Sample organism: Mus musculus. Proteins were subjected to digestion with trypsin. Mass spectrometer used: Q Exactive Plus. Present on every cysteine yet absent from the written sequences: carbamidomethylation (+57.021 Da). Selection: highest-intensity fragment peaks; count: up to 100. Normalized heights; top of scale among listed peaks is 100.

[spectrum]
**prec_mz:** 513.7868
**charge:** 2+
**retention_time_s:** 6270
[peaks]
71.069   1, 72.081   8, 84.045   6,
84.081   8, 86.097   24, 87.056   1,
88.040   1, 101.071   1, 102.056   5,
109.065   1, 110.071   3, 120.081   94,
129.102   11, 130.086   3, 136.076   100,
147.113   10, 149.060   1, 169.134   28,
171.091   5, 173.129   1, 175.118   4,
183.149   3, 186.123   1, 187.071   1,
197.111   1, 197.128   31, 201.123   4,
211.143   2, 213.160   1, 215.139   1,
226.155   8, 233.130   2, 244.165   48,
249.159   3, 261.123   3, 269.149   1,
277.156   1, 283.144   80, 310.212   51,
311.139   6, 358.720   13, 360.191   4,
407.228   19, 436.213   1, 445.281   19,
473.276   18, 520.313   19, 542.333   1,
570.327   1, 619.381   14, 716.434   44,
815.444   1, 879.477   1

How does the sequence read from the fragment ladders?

Precursor m/z 513.7868 at 2+ works out to 1025.559 Da neutral mass.

Start at 19.018 (water plus a proton) and follow the y series from the C-terminus:
y1 147.113: +128.095 = K
y2 244.165: +97.052 = P
y3 407.228: +163.063 = Y
y4 520.313: +113.085 = L/I
y5 619.381: +99.068 = V
y6 716.434: +97.053 = P
MH+ exceeds the last y ion by 310.13, corresponding to possibly F + Y

These steps get as far as [gap 310.13]PVLYPK, leaving the gaps open. Any L could be I.

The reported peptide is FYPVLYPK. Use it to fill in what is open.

FY weighs 310.132, for the gap of 310.13.
Total: 1025.559 Da calculated, 1025.559 Da from the precursor.

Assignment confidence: 0.99
Marked peaks: [(147.113, "y1"), (244.165, "y2"), (407.228, "y3"), (520.313, "y4"), (619.381, "y5"), (716.434, "y6"), (358.720, "y6++"), (311.139, "b2"), (129.102, "y1-H2O"), (130.086, "y1-NH3"), (226.155, "y2-H2O"), (283.144, "a2"), (169.134, "internal-PV-CO"), (197.128, "internal-PV"), (213.160, "internal-VL"), (233.130, "internal-YP-CO"), (249.159, "internal-LY-CO"), (261.123, "internal-YP"), (277.156, "internal-LY"), (310.212, "internal-PVL"), (360.191, "internal-YPV"), (473.276, "internal-YPVL"), (570.327, "internal-PVLYP"), (72.081, "immonium V"), (84.081, "immonium K-NH3"), (86.097, "immonium L/I"), (120.081, "immonium F"), (136.076, "immonium Y")]